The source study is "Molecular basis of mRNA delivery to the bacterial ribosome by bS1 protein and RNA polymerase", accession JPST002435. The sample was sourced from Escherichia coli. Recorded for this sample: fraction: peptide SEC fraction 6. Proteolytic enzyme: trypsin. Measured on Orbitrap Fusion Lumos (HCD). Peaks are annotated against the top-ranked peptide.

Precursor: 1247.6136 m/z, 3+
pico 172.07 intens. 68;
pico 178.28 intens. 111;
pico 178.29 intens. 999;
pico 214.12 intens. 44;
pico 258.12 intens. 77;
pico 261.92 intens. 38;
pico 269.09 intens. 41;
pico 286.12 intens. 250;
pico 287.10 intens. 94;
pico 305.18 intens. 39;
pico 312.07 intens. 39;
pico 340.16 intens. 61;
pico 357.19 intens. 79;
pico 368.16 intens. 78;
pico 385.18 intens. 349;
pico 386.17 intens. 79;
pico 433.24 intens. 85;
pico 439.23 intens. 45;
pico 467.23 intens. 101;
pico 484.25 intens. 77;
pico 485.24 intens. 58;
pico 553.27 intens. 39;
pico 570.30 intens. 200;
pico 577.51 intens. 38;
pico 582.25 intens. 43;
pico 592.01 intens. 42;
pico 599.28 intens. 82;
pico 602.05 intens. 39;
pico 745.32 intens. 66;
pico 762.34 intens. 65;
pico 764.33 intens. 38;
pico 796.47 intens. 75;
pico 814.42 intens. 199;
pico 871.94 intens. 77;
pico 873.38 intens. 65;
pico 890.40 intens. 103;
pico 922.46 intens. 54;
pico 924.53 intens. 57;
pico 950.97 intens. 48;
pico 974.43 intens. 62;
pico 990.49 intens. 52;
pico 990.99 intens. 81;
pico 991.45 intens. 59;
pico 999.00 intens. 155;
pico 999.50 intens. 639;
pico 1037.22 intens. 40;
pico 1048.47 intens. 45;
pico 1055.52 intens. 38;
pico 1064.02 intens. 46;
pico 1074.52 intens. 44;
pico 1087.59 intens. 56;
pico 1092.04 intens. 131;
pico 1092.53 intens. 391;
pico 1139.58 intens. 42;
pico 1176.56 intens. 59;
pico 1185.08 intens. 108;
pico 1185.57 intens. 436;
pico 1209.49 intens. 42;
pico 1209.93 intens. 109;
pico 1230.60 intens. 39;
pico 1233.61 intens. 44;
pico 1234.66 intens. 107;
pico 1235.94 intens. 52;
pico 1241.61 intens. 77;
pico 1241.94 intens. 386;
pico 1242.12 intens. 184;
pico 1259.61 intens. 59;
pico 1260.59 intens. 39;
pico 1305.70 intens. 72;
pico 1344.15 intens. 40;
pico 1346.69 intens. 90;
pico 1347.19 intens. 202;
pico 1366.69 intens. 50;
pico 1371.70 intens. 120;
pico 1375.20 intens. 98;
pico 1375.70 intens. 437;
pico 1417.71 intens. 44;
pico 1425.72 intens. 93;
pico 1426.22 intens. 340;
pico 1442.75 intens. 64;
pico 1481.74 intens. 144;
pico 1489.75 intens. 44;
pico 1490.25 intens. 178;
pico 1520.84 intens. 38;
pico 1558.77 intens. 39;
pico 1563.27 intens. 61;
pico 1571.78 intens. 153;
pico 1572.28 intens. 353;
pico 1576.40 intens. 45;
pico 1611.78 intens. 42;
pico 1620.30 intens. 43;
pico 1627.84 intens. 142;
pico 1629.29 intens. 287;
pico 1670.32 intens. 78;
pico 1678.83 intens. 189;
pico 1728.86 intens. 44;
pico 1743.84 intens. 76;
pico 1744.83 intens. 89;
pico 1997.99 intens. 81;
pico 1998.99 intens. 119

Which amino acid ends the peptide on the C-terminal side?
It is lysine (K).

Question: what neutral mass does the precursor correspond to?
Using (m/z − 1.00728) × 3, the mass is 3739.819 Da.

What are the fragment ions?
b2: 172.07
int NV: 214.12
a3: 258.12
b3-NH3: 269.09
b3: 286.12
y3: 305.18
a4: 357.19
b4-NH3: 368.16
b4: 385.18
y4: 433.24
b5-NH3: 467.23
b5: 484.25
y5-NH3: 553.27
y5: 570.30
b6-NH3: 582.25
b6: 599.28
b7-NH3: 745.32
b7: 762.34
y7: 796.47
y14^2+: 814.42
y15^2+: 871.94
b8-NH3: 873.38
b8: 890.40
y16^2+: 922.46
y8: 924.53
y17^2+: 950.97
b9-NH3: 974.43
y18-H2O^2+: 990.49
y18-NH3^2+: 990.99
b9: 991.45
y18^2+: 999.50
b10: 1048.47
y19^2+: 1064.02
y9: 1087.59
y20^2+: 1092.53
y21-H2O^2+: 1176.56
y21^2+: 1185.57
y22-NH3^2+: 1233.61
y10: 1234.66
p-H2O^3+: 1241.61
p-NH3^3+: 1241.94
y22^2+: 1242.12
y11: 1305.70
y24^2+: 1347.19
y25-H2O^2+: 1366.69
b13: 1371.70
y25^2+: 1375.70
y26-NH3^2+: 1417.71
y12-NH3: 1425.72
y26^2+: 1426.22
y12: 1442.75
y27-NH3^2+: 1481.74
y27^2+: 1490.25
y28-NH3^2+: 1563.27
y28^2+: 1571.78
y28^2+ isotope: 1572.28
y14: 1627.84
y29^2+: 1629.29
y30-NH3^2+: 1670.32
y30^2+: 1678.83
b16: 1743.84
y18: 1997.99
y18 isotope: 1998.99

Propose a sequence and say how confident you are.
NGNVVDYQTGPIIWGEPGTN(+0.98)GQHAFYQLIHQGTK - high, 99%

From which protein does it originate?
Glucose-6-phosphate isomerase (pgi, P0A6T2), residues 364 to 397.

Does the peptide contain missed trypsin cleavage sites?
None present.